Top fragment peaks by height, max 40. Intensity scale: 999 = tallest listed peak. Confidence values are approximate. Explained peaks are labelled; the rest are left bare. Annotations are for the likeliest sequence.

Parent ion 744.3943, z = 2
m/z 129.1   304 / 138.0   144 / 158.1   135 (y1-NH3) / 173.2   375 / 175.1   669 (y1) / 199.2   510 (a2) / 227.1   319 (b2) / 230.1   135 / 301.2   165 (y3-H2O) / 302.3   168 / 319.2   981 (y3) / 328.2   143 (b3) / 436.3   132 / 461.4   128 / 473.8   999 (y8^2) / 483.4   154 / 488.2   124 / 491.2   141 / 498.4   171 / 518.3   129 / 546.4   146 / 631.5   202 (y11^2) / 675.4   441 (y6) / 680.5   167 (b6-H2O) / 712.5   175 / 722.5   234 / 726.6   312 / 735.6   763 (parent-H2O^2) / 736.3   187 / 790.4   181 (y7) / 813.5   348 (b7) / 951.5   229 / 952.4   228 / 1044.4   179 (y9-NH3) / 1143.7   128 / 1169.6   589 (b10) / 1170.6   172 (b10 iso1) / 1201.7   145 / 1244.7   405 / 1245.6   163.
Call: IITVDRDQLN[Deamidated]SGR, 90%; else IITVDRDQ[Deamidated]LNSGR, 5%
Same sequence; the site is what is uncertain.
Formula: C61H106N20O23 | Intensity explained: 61% | Protein match: Long-chain-fatty-acid--AMP ligase FadD32 (fadD32, A0R618) | Residues: 363-375 | Measured neutral mass: 1486.774 Da | Stretches of unproven order: V4-D5, Q8-N10, S11-G12

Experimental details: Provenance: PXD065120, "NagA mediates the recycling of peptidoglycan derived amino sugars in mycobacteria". The sample was sourced from Mycolicibacterium smegmatis. Sample details: material: whole cells; medium: Middlebrook 7H9; time: mid-exponential phase (OD600 0.8); genotype: nagA deletion mutant. Protease for the digest: trypsin. Recorded on Orbitrap Fusion. Low-resolution MS/MS; allow 0.5 m/z on fragment masses.